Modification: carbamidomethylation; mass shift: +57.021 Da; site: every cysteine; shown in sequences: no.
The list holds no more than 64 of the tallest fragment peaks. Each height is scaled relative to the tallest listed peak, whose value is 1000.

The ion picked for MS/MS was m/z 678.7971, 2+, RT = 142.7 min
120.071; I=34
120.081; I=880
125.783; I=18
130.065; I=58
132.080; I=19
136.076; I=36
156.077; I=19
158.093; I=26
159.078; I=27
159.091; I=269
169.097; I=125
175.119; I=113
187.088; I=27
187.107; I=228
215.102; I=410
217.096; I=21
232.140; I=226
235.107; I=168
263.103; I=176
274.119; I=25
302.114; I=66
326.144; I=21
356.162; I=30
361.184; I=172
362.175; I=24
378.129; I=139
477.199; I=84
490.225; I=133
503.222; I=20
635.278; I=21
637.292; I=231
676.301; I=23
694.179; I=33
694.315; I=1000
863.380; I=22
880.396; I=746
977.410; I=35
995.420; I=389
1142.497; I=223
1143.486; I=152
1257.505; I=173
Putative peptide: VDFDWGFEEGR [99%]
Modified residues: none | Molecular formula: C62H81N15O20 | Calculated mass: 1355.5782 Da | Mass error: +1.0 ppm | Share of listed intensity explained: 90% | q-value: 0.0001 | Precursor neutral mass: 1355.580 Da
Fragment annotation:
- imm F, 120.081
- y1-NH3, 158.093
- imm W, 159.091
- y1, 175.119
- a2, 187.107
- b2, 215.102
- y2, 232.140
- internal DF-CO, 235.107
- internal DF, 263.103
- internal DW-CO, 274.119
- internal DW, 302.114
- y3, 361.184
- b3, 362.175
- internal DFD, 378.129
- b4, 477.199
- y4, 490.225
- y5, 637.292
- y6-H2O, 676.301
- y6, 694.315
- y7, 880.396
- y8-H2O, 977.410
- y8, 995.420
- y9, 1142.497
- y10, 1257.505

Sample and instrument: Proteins were cut into peptides with trypsin. MS/MS acquired on Q Exactive.